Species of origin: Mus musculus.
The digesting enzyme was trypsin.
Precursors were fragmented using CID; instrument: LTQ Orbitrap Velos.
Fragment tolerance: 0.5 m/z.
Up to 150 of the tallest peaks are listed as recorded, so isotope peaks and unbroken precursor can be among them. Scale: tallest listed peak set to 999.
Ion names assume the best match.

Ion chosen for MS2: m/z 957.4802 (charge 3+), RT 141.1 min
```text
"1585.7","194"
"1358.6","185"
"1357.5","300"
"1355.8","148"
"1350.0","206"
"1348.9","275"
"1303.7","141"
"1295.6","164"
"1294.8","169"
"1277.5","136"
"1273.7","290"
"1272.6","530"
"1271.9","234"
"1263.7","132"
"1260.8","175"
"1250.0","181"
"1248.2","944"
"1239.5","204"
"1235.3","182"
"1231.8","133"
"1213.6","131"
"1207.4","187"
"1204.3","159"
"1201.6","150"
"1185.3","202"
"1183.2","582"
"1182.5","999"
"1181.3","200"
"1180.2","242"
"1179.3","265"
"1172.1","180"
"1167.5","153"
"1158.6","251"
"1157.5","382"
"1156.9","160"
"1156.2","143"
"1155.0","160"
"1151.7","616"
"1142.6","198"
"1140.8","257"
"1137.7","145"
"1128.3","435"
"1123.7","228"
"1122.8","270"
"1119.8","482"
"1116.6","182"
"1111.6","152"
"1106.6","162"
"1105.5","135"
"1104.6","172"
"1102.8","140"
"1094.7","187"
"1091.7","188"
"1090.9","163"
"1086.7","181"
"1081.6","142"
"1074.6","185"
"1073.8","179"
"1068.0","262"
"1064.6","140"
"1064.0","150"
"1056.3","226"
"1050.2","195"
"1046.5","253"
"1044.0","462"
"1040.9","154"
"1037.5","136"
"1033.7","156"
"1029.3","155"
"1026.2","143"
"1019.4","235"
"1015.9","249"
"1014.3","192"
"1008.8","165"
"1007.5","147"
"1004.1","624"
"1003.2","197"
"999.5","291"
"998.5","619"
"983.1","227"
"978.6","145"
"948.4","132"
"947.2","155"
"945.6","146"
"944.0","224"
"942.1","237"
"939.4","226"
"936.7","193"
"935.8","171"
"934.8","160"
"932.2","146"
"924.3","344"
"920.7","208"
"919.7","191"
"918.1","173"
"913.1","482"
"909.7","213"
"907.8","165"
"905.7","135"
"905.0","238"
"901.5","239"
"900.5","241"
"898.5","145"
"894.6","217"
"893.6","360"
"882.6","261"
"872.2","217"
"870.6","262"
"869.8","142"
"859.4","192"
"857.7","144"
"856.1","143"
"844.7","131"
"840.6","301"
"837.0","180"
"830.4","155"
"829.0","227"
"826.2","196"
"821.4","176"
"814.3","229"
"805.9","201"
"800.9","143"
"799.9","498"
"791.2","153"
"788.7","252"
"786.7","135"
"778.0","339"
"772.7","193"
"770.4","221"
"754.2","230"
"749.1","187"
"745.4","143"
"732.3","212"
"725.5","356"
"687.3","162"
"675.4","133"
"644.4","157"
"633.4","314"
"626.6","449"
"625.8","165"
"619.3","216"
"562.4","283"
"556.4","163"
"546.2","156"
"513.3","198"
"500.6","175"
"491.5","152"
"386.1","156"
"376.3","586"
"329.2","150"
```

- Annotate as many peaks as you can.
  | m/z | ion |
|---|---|
| 329.2 | b1 |
| 376.3 | y1 |
| 513.3 | b3 |
| 562.4 | y3 |
| 626.6 | b4 |
| 633.4 | y4 |
| 725.5 | b5 |
| 770.4 | y5 |
| 799.9 | y11 2+ |
| 840.6 | b6 |
| 857.7 | y12 2+ |
| 998.5 | y6 |
| 999.5 | y6 isotope |
| 1015.9 | y15 2+ |
| 1073.8 | y16 2+ |
| 1086.7 | b8 |
| 1111.6 | y7 |
| 1119.8 | b17 2+ |
| 1157.5 | b9 |
| 1158.6 | b9 isotope |
| 1248.2 | b20 2+ |
| 1271.9 | y20 2+ |
| 1272.6 | b10 |
| 1273.7 | b10 isotope |

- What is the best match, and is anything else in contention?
  1) (+229.16)-VAILVDDMADTC(+125.05)GTIC(+125.05)HAADK(+229.16)	confident, 99%

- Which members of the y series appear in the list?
  y1, y3, y4, y5, y6, y7, y11, y12, y15, y16 and y20.

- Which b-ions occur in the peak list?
  b1, b3, b4, b5, b6, b8, b9, b10, b17 and b20.

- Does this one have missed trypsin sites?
  The peptide contains none.